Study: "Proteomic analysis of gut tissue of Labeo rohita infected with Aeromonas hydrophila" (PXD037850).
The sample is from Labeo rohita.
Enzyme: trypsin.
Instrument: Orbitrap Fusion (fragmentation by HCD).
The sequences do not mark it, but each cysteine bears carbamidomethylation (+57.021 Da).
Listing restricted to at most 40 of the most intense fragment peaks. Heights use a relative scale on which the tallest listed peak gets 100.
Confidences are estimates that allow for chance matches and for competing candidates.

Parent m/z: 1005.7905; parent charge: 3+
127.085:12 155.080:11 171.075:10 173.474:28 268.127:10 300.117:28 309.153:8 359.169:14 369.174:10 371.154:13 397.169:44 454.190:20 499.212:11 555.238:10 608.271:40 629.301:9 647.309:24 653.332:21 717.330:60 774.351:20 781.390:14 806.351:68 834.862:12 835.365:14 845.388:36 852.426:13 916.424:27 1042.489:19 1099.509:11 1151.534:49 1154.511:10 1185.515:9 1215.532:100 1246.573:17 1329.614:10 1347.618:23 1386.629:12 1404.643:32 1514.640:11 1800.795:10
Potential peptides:
* GPPGPPGSP(ox)GPQGFTGPP(ox)GEP(ox)GEAGAP(ox)GAM(ox)GPR	0.30
* GPPGPPGSP(ox)GPQGFTGPP(ox)GEP(ox)GEAGAP(ox)GAMGP(ox)R	0.05
Peak assignments for the leading candidate: 717.330: y7, 359.169: y7++, 845.388: y9, 916.424: y10, 1215.532: y13, 608.271: y13++, 1514.640: y16, 806.351: y17++, 834.862: y18++, 155.080: b2, 309.153: b4, 647.309: b8, 1042.489: b12, 1099.509: b13, 1246.573: b14, 1347.618: b15, 1404.643: b16, 1800.795: b20, 653.332: y7-CH4SO, 781.390: y9-CH4SO, 852.426: y10-CH4SO, 1151.534: y13-CH4SO, 774.351: y17-CH4SO++, 629.301: b8-H2O, 1329.614: b15-H2O, 1386.629: b16-H2O, 127.085: a2, 171.075: internal P(ox)G, 268.127: internal P(ox)GP, 300.117: internal P(ox)GE, 369.174: internal TGPP(ox), 371.154: internal P(ox)GEA, 397.169: internal PP(ox)GE, 499.212: internal P(ox)GEAGA, 835.365: y18++ iso1